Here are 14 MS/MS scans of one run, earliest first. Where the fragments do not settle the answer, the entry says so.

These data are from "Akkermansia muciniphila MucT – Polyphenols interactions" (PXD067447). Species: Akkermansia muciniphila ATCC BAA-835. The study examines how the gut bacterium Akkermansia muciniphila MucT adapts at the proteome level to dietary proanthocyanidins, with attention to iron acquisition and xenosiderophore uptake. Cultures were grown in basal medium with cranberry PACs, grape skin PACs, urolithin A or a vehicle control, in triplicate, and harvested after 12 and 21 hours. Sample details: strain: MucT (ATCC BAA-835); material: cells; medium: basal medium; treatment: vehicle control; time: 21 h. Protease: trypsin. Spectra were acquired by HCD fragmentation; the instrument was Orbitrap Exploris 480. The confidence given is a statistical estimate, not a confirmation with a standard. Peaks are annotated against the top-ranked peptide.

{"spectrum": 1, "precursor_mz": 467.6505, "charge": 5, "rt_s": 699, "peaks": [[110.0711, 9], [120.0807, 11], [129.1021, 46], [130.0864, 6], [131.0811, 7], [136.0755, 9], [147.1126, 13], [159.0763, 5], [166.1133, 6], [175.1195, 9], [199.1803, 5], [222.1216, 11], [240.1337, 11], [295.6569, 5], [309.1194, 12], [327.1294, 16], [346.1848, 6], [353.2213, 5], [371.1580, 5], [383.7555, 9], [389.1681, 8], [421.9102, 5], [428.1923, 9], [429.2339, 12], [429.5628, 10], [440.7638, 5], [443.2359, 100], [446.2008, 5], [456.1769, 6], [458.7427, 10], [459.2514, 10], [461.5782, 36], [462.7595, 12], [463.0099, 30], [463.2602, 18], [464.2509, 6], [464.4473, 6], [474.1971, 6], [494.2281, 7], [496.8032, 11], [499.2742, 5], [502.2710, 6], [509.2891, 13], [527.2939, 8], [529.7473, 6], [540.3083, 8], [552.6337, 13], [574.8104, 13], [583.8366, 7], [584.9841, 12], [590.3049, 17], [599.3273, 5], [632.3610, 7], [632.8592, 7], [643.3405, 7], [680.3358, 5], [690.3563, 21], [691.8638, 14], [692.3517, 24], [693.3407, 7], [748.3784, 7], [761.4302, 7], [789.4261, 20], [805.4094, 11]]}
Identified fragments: no assignments
Candidates: unidentified

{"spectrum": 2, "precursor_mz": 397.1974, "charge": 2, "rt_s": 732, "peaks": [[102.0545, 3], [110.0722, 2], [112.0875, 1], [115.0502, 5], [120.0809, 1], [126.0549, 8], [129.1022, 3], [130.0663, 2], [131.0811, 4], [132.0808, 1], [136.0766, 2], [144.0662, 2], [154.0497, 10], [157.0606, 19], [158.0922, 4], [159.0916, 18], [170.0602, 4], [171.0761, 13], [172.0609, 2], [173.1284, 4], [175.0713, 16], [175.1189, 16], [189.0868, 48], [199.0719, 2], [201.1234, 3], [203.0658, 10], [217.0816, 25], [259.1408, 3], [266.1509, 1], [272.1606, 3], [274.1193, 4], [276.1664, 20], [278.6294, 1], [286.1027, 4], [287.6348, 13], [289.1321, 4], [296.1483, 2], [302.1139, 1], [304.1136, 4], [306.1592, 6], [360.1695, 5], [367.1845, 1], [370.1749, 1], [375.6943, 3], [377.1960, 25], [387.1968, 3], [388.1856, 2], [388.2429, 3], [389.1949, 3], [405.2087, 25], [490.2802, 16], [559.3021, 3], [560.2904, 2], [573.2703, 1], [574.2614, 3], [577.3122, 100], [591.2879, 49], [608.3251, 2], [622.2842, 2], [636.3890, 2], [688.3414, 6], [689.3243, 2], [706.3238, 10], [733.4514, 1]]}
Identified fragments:
y1 +R	175.1189
y2 +M	306.1592
y3 +A	377.1960
y4 +L	490.2802
y5 +S	577.3122
b2 +SE	217.0816
b3 +S	304.1136
y1-NH3	158.0922
y2-NH3	289.1321
y3-NH3	360.1695
y5-H2O	559.3021
y5-NH3	560.2904
y6-H2O	688.3414
y6-NH3	689.3243
b2-H2O	199.0719
b3-H2O	286.1027
a2	189.0868
internal SL-CO	173.1284
internal SL	201.1234
internal SLA	272.1606
immonium E	102.0545
immonium R-NH3	112.0875
Candidates:
* SESLAMR	0.90
Modified residues: none | Calculated monoisotopic mass: 792.3800 Da | Explained intensity: 51% | Order taken from the database: S1-E2

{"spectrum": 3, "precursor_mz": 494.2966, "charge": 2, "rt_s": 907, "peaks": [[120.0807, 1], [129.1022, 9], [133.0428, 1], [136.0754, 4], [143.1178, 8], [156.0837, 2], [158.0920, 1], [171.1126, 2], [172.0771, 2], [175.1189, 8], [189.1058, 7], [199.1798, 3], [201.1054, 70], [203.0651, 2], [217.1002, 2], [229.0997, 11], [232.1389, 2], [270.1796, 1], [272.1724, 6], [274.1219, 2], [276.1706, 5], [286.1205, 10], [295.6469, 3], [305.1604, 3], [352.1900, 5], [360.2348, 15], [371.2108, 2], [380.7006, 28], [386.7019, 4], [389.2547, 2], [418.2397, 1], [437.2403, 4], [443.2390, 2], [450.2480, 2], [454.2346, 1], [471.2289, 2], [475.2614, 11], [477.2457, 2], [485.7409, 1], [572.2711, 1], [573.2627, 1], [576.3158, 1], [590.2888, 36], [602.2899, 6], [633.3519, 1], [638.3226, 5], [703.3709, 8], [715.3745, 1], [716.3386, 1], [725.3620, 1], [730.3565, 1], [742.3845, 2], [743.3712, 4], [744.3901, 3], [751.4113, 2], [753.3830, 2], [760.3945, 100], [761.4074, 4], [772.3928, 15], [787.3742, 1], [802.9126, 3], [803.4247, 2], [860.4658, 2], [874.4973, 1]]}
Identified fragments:
y6	633.3519
y7 +Q	761.4074
y8 +L	874.4973
y1-H2O	129.1022
y7-NH3	744.3901
a2	199.1798
Candidates:
* ILQGIQTSK	0.55
* ILTDISGIR	0.05
* something unlisted	0.40
Another precursor seems to contribute: SDVKYHLGYAATR, charge 3, m/z 494.26; its peaks: y1 175.1189, b2 203.0651, y4 418.2397, y6 638.3226, b6 730.3565, y7 751.4113

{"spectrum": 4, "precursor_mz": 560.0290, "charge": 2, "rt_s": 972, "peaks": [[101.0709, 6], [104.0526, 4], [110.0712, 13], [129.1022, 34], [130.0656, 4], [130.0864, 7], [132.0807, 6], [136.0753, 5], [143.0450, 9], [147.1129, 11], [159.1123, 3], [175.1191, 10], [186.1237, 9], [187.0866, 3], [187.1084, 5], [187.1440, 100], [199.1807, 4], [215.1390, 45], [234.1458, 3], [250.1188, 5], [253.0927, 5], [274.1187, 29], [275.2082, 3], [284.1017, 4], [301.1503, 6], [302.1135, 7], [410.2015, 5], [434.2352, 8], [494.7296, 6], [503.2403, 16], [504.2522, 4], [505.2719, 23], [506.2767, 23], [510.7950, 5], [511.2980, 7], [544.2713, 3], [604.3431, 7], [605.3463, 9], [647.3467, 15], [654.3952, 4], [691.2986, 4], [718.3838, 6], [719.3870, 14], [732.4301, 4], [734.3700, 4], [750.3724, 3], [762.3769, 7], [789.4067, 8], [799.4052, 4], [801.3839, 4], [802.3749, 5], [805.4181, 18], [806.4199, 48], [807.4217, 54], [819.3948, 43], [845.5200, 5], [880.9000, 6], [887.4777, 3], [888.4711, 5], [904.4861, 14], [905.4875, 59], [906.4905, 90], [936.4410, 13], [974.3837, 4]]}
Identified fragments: no assignments
Candidates: none found
Some peaks fit a peptide that may have been co-isolated: TIVSNVAGTTR, charge 2, m/z 559.81; its peaks: y1 175.1191, b2 215.1390, y4 434.2352, y5 505.2719, y6 604.3431, y7 718.3838, y8 805.4181, y9 904.4861

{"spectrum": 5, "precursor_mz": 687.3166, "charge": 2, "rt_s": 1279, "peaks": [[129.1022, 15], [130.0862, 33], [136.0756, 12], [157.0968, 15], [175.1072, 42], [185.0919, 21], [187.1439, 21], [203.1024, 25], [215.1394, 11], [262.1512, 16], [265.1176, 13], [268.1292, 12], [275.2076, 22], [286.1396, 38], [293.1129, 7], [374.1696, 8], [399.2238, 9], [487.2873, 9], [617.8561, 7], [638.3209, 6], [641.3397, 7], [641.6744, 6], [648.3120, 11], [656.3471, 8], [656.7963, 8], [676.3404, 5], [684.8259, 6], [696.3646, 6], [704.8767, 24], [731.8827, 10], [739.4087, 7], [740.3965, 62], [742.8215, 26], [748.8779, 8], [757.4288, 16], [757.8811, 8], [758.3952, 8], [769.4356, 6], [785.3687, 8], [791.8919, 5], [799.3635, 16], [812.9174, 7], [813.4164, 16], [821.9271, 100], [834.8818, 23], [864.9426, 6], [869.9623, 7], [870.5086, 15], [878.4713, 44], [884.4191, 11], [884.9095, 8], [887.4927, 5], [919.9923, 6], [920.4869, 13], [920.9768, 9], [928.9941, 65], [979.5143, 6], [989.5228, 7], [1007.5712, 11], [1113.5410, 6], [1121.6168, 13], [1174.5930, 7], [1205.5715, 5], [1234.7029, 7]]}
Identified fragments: no assignments
Candidates: unknown

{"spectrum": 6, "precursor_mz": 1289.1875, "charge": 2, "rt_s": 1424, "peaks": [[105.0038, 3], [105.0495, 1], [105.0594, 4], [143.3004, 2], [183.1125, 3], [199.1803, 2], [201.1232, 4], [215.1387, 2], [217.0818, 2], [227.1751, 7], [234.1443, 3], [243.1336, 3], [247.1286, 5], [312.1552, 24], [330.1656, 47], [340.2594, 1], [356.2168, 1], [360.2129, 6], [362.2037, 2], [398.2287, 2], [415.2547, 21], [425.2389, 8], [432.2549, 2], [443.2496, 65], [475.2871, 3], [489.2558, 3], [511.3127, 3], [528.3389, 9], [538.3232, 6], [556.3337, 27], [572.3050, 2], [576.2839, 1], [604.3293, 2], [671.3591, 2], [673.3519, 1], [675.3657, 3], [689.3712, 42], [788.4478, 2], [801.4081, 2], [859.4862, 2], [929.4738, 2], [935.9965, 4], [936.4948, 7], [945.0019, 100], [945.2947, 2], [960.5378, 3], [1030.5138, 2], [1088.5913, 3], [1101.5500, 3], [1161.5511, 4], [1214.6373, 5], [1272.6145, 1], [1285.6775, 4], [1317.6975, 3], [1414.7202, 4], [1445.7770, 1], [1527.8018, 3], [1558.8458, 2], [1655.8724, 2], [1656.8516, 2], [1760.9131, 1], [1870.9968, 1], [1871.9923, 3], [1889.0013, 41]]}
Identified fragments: no assignments
Candidates: none found

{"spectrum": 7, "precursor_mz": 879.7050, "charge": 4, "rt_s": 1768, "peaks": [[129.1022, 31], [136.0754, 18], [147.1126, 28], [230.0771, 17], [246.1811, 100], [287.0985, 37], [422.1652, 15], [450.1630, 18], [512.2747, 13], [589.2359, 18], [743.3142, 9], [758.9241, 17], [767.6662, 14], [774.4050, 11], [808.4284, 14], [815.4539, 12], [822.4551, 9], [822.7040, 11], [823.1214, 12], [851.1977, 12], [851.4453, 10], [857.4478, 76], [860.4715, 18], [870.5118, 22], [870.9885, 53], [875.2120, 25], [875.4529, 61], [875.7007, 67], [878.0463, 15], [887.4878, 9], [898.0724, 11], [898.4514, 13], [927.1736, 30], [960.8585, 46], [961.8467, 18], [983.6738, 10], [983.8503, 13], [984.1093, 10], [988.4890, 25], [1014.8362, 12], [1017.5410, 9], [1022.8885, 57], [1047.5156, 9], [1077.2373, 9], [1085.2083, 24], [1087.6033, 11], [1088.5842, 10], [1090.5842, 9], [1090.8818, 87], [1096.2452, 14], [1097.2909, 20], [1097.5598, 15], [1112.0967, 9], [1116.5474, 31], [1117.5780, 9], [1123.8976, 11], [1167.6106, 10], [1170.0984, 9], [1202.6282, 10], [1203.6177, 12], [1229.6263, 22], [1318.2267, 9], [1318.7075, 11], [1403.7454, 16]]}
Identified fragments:
y1 +K	147.1126
y2 +V	246.1811
y19²⁺	1112.0967
y22³⁺ +LKD	860.4715
y24³⁺ +SL	927.1736
y25³⁺ +T	960.8585
y26³⁺ +W	1022.8885
y27³⁺ +Y	1077.2373
y28³⁺ +G	1096.2452
b2 +DN	230.0771
b3 +G	287.0985
b4 +Y	450.1630
b28³⁺	1090.8818
b29³⁺ +V	1123.8976
y1-H2O	129.1022
a4	422.1652
p-NH3⁴⁺	875.4529
immonium Y	136.0754
p-NH3⁴⁺ M+1	875.7007
Candidates:
* DNGYWTSLLKDSQAKPERLNQQRESIPDVK	0.90
Modified residues: none | Calculated monoisotopic mass: 3514.7805 Da | Explained intensity: 48% | Order taken from the database: D1-N2, S7-L8, L9-D11, S12-D28

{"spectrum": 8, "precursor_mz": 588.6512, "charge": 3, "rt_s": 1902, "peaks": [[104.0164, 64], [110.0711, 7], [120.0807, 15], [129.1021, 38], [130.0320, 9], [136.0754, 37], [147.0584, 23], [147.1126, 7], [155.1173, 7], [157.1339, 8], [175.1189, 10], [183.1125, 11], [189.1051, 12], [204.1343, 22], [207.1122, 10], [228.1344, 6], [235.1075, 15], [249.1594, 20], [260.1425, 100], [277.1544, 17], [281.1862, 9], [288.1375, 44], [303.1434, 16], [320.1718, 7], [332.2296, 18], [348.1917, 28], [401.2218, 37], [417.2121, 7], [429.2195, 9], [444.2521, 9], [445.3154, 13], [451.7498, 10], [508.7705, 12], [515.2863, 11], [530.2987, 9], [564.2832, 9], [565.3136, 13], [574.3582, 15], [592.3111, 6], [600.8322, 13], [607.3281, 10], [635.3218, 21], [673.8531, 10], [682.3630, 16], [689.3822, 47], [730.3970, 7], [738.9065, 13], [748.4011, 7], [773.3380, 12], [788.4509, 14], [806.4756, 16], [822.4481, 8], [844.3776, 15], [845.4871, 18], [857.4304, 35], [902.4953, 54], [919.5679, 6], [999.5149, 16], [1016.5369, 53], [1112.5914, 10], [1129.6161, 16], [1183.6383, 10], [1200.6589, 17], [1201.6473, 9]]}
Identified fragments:
y1 +K	147.1126
y7	845.4871
y8 +G	902.4953
y8²⁺	451.7498
y9 +N	1016.5369
y9²⁺	508.7705
y1-H2O	129.1021
y9-NH3	999.5149
immonium Y	136.0754
Candidates:
* VEK[Acetyl]SVYNGENLVSRK	0.55
* something unlisted	0.45

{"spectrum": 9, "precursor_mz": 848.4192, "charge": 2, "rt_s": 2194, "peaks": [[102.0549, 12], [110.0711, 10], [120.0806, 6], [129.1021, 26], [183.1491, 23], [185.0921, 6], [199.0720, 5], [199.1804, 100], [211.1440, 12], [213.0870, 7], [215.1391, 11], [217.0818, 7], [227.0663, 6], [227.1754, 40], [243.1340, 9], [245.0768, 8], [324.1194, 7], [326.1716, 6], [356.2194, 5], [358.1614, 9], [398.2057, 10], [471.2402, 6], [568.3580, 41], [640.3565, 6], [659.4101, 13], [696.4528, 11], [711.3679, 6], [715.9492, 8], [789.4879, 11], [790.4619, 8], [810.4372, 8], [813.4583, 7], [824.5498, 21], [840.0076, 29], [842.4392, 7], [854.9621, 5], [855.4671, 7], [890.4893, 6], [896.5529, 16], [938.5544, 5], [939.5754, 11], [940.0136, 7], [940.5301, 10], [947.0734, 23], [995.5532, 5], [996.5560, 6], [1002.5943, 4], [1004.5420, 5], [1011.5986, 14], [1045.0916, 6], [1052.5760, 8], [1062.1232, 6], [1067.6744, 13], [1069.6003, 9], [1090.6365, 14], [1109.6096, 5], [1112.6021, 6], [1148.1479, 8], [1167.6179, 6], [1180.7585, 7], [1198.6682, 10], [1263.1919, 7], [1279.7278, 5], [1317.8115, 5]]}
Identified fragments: no assignments
Candidates: unknown

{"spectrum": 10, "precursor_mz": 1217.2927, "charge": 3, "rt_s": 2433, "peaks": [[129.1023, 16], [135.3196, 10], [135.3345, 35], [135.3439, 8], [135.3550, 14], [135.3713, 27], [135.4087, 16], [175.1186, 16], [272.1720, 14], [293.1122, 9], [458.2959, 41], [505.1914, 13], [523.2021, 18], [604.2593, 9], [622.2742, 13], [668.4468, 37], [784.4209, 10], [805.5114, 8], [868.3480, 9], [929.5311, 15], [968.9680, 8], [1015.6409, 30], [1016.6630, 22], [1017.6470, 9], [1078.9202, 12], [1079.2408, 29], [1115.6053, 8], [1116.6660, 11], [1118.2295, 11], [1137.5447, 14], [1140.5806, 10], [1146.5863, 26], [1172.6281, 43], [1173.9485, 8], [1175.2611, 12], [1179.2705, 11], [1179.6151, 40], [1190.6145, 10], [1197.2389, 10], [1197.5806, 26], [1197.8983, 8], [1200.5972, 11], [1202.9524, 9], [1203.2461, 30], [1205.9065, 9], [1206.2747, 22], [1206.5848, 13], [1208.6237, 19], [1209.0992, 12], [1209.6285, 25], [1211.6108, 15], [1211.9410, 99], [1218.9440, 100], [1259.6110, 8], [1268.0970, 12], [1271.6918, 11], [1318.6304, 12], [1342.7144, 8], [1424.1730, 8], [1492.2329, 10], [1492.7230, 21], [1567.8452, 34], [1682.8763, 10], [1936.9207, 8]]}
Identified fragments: no assignments
Candidates: not identified
Some peaks fit a peptide that may have been co-isolated: ETYEVMDPQAVGWGATELPLTK, charge 2, m/z 1218.09; its peaks: y4 458.2959, b4 523.2021, b5 622.2742, y9 929.5311, y10 1115.6053, y11 1172.6281, y12 1271.6918, y15 1567.8452, y16 1682.8763

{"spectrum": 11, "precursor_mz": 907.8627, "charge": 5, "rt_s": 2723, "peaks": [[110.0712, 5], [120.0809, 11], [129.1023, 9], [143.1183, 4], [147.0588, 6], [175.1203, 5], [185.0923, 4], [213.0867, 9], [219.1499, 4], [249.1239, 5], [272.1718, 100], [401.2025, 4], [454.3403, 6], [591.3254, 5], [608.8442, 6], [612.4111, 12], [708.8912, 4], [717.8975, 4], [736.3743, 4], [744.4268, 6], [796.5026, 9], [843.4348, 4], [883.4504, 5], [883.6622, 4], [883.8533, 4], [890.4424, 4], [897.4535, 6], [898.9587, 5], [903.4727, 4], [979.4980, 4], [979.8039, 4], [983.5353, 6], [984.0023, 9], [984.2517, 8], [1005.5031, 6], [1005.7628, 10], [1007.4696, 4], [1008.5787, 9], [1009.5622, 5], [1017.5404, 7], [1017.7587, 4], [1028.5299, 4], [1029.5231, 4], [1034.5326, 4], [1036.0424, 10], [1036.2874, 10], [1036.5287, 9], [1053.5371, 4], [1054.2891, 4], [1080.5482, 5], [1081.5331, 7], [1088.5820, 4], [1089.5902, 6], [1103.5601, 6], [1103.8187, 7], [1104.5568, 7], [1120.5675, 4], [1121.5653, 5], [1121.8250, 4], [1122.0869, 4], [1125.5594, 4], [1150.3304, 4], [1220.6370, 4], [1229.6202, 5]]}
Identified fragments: no assignments
Candidates: none found

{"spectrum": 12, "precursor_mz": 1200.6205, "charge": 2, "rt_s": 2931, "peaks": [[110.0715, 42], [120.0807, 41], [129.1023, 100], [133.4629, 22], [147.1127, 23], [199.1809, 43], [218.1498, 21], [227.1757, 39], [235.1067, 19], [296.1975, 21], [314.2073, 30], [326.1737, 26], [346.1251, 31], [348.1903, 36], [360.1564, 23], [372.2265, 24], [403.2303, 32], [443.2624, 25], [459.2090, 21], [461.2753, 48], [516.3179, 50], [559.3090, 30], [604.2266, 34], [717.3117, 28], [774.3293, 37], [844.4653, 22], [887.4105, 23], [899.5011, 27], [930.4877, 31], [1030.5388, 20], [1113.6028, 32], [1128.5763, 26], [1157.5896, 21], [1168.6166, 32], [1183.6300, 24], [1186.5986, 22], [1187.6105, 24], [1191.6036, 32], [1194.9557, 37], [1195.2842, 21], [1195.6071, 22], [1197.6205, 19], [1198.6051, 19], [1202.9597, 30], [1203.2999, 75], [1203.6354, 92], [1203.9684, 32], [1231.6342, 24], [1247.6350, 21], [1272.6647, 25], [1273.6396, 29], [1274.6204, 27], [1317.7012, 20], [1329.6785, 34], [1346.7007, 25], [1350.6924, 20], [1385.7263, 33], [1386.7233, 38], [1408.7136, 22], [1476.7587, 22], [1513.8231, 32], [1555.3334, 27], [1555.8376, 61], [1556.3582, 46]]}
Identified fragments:
y1 +K	147.1127
y2 +A	218.1498
y4 +GQ	403.2303
y5 +L	516.3179
y9	930.4877
y13	1385.7263
y14 +K	1513.8231
b3 +[Acetyl]-CIT	360.1564
b5 +ED	604.2266
b6 +L	717.3117
b7 +G	774.3293
b8 +I	887.4105
y1-H2O	129.1023
p-H2O²⁺	1191.6036
internal TED	346.1251
internal ITED	459.2090
y13 M+1	1386.7233
Candidates:
* [Acetyl]-CITEDLGIKLENVGIEDLGQAK	0.99
Modified residues: acetylation on the N-terminus | Calculated monoisotopic mass: 2399.2254 Da | Explained intensity: 29% | Order taken from the database: C1-T3, E4-D5, L10-V13, G14-D17, G19-Q20

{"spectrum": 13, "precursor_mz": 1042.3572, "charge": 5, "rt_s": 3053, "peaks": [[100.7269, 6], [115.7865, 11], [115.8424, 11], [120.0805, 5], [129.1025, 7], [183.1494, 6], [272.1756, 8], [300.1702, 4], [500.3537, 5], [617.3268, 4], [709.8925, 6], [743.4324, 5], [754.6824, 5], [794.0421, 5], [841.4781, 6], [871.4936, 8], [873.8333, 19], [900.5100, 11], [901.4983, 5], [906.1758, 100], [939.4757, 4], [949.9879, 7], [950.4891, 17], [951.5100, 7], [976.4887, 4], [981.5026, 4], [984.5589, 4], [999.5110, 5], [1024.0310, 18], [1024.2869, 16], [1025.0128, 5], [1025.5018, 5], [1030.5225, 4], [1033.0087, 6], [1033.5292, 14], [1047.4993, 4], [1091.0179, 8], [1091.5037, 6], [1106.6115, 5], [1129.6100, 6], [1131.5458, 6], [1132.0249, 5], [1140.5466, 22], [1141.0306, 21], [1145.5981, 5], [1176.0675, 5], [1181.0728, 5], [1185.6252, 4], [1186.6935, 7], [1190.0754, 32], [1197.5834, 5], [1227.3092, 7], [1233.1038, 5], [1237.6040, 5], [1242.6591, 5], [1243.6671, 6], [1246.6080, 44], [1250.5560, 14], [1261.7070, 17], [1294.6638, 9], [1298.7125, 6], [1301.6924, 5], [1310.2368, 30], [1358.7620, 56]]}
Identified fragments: no assignments
Candidates: no peptide assigned

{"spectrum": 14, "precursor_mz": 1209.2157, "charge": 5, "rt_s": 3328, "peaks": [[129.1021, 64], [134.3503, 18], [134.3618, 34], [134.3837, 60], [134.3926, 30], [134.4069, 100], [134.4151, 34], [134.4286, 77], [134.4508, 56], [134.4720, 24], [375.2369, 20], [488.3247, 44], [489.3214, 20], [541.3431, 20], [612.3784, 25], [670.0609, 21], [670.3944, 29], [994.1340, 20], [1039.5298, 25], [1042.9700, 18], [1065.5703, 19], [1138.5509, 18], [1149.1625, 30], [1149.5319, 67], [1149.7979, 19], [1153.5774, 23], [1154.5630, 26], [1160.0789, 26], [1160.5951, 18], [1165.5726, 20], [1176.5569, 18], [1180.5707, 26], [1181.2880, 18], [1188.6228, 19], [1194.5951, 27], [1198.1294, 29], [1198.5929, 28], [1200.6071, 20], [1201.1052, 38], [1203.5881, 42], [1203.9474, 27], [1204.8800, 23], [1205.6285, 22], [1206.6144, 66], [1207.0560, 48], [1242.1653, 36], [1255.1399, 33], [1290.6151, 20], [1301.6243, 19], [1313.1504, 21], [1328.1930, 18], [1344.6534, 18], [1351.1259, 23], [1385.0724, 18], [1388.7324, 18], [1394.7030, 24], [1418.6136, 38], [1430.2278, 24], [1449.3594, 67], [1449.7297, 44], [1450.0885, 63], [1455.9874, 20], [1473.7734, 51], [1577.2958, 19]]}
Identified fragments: no assignments
Candidates: no confident match